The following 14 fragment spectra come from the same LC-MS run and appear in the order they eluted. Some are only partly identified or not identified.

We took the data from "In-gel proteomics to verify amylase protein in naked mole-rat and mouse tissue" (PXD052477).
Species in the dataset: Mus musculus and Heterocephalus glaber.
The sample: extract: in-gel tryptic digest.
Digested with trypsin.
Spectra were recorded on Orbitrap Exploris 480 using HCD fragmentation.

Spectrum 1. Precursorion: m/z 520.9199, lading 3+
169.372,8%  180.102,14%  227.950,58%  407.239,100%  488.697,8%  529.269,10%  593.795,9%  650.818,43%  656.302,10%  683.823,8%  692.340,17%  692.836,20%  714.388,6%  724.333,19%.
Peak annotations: 407.239 y_6²⁺, 529.269 y_8²⁺, 593.795 y_9²⁺, 650.818 y_10²⁺, 724.333 y_11²⁺, 692.340 y_11-CH4SO²⁺, 692.836 y_11-CH4SO²⁺ iso1
Likeliest peptide: IM[+15.9949]NEEDPEKQRR, probability 90%

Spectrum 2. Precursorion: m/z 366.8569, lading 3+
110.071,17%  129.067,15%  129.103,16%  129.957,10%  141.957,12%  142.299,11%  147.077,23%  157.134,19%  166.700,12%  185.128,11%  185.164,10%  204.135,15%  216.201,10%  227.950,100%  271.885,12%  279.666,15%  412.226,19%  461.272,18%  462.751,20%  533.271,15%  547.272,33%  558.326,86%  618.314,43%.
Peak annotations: 204.135 y_2, 461.272 y_5, 558.326 y_6, 279.666 y_6²⁺, 412.226 y_9²⁺, 462.751 y_10²⁺, 129.103 y_1-H2O, 147.077 a_2, 110.071 imm. H
Likeliest peptide: SSTAGHPGSLGK, probability 90%

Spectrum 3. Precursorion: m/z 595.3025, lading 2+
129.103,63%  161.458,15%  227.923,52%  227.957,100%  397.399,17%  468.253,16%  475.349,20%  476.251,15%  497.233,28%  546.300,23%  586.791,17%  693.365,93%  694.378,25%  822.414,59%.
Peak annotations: 546.300 y_5, 693.365 y_6, 822.414 y_7, 497.233 b_4, 586.791 precursor-NH3²⁺
Likeliest peptide: [-17.0265]-QQKEFQATAR, probability 90%

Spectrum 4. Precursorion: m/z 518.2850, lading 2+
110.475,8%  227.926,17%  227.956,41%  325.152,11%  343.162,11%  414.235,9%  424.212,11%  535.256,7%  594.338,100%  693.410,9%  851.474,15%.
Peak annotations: 594.338 y_6, 693.410 y_7, 851.474 y_9, 343.162 b_4, 325.152 b_4-H2O, 424.212 b_5-H2O
Likeliest peptide: SPGTVPGPAPR, probability 90%

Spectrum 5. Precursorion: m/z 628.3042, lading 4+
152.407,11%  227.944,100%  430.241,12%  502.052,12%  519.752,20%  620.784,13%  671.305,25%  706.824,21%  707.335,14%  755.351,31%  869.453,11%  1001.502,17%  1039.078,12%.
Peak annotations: 430.241 y_4, 519.752 y_9²⁺, 620.784 y_11²⁺, 671.305 y_12²⁺, 706.824 y_13²⁺, 755.351 y_14²⁺, 1001.502 b_10, 869.453 b_9-H2O
Likeliest peptide: LSRLESGGSNPATSDSYSDRPSAR, probability 90%
Protein: Protein phosphatase 1 regulatory subunit (Ppp1r12b, A0AAX6RMJ6)
Position in protein: 901-924

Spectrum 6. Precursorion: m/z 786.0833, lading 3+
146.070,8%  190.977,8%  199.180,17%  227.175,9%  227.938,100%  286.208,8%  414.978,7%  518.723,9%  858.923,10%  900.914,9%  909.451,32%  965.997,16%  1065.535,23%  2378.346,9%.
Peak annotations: 858.923 y_15²⁺, 909.451 y_16²⁺, 965.997 y_17²⁺, 1065.535 y_19²⁺, 227.175 b_2, 199.180 a_2
Likeliest peptide: ILAQITGTEHLKESETDNTKK, probability 60%; else none of these, probability 40%

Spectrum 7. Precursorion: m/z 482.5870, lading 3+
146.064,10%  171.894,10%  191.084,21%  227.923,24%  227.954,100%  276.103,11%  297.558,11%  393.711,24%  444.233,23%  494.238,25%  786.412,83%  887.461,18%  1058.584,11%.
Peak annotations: 786.412 y_6, 393.711 y_6²⁺, 887.461 y_7, 444.233 y_7²⁺, 276.103 b_3, 191.084 a_2
Likeliest peptide: MSGLGLTPEEKQR, probability 90%

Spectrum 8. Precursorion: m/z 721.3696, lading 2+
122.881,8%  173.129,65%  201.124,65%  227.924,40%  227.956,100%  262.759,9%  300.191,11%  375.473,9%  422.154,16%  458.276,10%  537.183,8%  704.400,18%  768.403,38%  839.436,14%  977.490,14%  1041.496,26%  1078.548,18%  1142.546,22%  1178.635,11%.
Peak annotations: 768.403 y_6, 839.436 y_7, 1041.496 y_9, 1142.546 y_10, 201.124 b_2, 300.191 b_3, 704.400 y_6-CH4SO, 977.490 y_9-CH4SO, 1078.548 y_10-CH4SO, 173.129 a_2
Likeliest peptide: TVVTSDAPM[+15.9949]YLTK, probability 90%

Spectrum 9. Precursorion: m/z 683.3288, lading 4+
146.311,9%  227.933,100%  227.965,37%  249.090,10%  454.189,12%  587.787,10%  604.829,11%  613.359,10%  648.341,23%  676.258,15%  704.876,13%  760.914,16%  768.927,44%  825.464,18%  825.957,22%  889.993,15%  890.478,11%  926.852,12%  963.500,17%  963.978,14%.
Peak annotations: 604.829 y_11²⁺, 648.341 y_12²⁺, 704.876 y_13²⁺, 768.927 y_14²⁺, 825.464 y_15²⁺, 889.993 y_16²⁺, 963.500 y_17²⁺, 676.258 b_6, 249.090 a_2
Likeliest peptide: M[+15.9949]EGDLNEM[+15.9949]EIQLSHANRLAAEAQK, probability 90%

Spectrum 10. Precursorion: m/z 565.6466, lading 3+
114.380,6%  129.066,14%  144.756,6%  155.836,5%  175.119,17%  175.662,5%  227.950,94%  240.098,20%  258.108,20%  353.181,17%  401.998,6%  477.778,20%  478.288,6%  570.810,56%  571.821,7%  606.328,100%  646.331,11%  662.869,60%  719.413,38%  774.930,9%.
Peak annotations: 175.119 y_1, 477.778 y_8²⁺, 570.810 y_10²⁺, 606.328 y_11²⁺, 662.869 y_12²⁺, 719.413 y_13²⁺, 258.108 b_2, 774.930 y_14-NH3²⁺, 240.098 b_2-H2O, 353.181 b_3-H2O, 129.066 internal AG
Likeliest peptide: EQLLAGEPVRAQLDR, probability 90%

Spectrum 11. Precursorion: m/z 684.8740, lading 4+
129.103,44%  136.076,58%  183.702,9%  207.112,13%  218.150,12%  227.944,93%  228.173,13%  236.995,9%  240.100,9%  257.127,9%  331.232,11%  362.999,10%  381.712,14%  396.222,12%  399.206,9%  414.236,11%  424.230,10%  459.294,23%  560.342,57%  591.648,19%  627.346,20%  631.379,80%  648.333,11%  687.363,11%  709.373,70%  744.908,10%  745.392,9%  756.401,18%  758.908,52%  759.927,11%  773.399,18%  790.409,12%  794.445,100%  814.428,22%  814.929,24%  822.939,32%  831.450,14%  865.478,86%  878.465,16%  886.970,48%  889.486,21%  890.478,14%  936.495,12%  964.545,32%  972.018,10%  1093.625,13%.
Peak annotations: 218.150 y_2, 331.232 y_3, 459.294 y_5, 560.342 y_6, 631.379 y_7, 794.445 y_8, 865.478 y_9, 964.545 y_10, 228.173 b_2, 627.346 b_6, 790.409 b_7, 889.486 b_8, 709.373 b_13²⁺, 758.908 b_14²⁺, 822.939 b_15²⁺, 886.970 b_16²⁺, 591.648 b_16³⁺, 936.495 b_17²⁺, 972.018 b_18²⁺, 129.103 y_1-H2O, 424.230 y_9-H2O²⁺, 814.428 b_15-NH3²⁺, 878.465 b_16-NH3²⁺, 136.076 imm. Y, 814.929 b_15-NH3²⁺ iso1
Likeliest peptide: VKVGNEYVTKGQNVQQVAYATGALAK, probability 99%
Protein: Myosin-6 (GW7_06150, G5ASL9)
Position in protein: 397-422

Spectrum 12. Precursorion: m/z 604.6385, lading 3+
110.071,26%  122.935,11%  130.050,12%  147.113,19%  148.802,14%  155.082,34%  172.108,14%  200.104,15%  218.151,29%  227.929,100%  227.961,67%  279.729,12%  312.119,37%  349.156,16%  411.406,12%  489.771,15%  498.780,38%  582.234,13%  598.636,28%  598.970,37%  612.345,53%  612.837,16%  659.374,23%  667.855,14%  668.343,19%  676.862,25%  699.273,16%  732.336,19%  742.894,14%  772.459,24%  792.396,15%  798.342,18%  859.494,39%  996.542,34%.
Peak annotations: 147.113 y_1, 218.151 y_2, 659.374 y_6, 772.459 y_7, 859.494 y_8, 996.542 y_9, 498.780 y_9²⁺, 612.345 y_12²⁺, 676.862 y_13²⁺, 200.104 b_2, 489.771 y_9-H2O²⁺, 667.855 y_13-H2O²⁺, 312.119 b_3-NH3, 699.273 b_7-H2O, 798.342 b_8-H2O, 732.336 b_14-H2O²⁺, 172.108 a_2, 598.636 precursor-H2O³⁺, 598.970 precursor-NH3³⁺, 110.071 imm. H
Likeliest peptide: QAEMEGAVHSIQAELAK, probability 99%

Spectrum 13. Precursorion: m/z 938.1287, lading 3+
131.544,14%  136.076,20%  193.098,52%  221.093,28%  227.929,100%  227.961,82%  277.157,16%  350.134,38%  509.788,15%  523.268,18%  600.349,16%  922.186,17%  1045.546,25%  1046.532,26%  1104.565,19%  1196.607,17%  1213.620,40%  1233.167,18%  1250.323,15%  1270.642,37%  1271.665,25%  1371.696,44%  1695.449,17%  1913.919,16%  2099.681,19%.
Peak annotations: 523.268 y_10²⁺, 1213.620 y_12, 1270.642 y_13, 1371.696 y_14, 1196.607 y_24²⁺, 221.093 b_2, 350.134 b_3, 193.098 a_2, 136.076 imm. Y
Likeliest peptide: GYEASVDTLTFSAVTGPAPSEEAGTKAR, probability 90%

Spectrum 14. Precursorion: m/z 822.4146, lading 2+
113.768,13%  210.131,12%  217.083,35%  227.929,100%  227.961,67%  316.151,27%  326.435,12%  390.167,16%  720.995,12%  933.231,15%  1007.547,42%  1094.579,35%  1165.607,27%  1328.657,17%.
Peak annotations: 1007.547 y_9, 1094.579 y_10, 1165.607 y_11, 1328.657 y_12, 217.083 b_2, 316.151 b_3
Likeliest peptide: TDVYASPDSTSLFLK, probability 90%